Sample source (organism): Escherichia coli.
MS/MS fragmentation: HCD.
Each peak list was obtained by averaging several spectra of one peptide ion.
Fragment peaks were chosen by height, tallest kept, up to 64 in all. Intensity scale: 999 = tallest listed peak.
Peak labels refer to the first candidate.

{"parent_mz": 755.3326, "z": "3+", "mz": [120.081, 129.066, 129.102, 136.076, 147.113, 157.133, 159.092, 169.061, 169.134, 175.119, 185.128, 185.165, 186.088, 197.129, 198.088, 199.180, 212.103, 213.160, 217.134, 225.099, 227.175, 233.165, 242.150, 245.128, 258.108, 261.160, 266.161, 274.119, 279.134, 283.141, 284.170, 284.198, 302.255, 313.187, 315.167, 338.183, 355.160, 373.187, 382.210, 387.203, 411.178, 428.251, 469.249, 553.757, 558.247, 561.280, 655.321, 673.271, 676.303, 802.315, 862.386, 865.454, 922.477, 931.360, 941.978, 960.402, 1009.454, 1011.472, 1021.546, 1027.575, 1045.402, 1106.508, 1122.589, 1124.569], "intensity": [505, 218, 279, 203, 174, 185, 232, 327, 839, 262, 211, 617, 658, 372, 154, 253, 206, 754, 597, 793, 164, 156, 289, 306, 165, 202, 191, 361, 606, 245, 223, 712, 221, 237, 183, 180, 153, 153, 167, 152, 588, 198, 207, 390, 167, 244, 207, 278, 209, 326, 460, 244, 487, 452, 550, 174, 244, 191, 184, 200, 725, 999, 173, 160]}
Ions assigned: y1 +K = 147.113 | y2 +H = 284.170 | y4 +NY = 561.280 | y5 +D = 676.303 | y6 +W = 862.386 | y7 +F = 1009.454 | y8 +P = 1106.508 | y8²⁺ = 553.757 | b2 +SH = 225.099 | b3 +W = 411.178 | b4 +F = 558.247 | b5 +D = 673.271 | b6 +E = 802.315 | b7 +E = 931.360 | b8 +N = 1045.402 | y1-H2O = 129.102 | y2-H2O = 266.161 | imm F = 120.081 | imm Y = 136.076 | imm W = 159.092
Peptide candidates: {"SHWFDEENIPFWDNYHK": 0.99}
Chemical formula: C107H134N26O30
From protein: Uncharacterized sulfatase YdeN (ydeN, P77318)
Protein positions: 444-460
Species: Escherichia coli